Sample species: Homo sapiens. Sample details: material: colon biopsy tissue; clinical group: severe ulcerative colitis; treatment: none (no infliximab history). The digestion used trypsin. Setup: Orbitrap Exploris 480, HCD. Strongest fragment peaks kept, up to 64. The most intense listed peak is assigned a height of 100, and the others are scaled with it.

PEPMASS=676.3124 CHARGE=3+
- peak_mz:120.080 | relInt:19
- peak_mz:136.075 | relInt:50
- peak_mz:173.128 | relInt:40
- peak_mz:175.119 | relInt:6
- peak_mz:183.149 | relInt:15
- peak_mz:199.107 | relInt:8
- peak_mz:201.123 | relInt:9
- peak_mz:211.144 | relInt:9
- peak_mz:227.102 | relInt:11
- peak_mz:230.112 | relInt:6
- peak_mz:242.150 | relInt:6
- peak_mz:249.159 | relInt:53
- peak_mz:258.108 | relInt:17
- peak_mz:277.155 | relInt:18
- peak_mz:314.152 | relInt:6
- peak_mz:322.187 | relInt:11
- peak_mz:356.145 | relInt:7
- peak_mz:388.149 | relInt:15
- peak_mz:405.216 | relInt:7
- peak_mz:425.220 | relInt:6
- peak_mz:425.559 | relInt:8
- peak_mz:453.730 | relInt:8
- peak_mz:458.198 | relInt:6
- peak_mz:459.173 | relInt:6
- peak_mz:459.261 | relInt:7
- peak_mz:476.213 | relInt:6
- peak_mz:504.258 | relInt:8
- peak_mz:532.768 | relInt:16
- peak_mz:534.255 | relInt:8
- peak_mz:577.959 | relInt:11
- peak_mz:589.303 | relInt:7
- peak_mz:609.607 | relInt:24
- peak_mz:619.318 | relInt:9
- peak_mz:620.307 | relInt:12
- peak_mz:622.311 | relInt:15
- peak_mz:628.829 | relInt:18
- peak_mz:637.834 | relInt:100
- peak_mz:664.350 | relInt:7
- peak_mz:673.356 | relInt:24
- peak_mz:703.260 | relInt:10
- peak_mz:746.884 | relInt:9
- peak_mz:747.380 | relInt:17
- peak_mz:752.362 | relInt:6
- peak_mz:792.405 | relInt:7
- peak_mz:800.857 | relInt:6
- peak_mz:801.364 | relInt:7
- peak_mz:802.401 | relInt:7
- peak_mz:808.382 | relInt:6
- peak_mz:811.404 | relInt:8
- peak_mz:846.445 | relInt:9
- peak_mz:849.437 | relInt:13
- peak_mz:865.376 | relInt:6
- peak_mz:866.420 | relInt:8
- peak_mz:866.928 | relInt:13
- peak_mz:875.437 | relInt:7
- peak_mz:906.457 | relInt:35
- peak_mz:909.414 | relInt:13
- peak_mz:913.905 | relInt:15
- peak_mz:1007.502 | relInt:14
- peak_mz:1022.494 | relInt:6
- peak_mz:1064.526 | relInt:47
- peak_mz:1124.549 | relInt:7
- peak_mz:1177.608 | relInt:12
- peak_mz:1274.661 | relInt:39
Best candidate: SLPEETMDFMVQHTSFK [0.99]
Elemental formula: C89H135N21O29S2; Bond coverage: 7 of 16; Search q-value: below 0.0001; Neutral mass: 2025.915 Da; Residues the ladder does not order: S1-L2, E5-D8, F9-M10, H13-K17
Identified fragments:
mz,ion
619.318,y5
747.380,y6
846.445,y7
1124.549,y9
800.857,y13++
865.376,y14++
913.905,y15++
609.607,y15+++
201.123,b2
277.155,y2-NH3
173.128,a2
120.080,Imm-F
801.364,y13++ isotope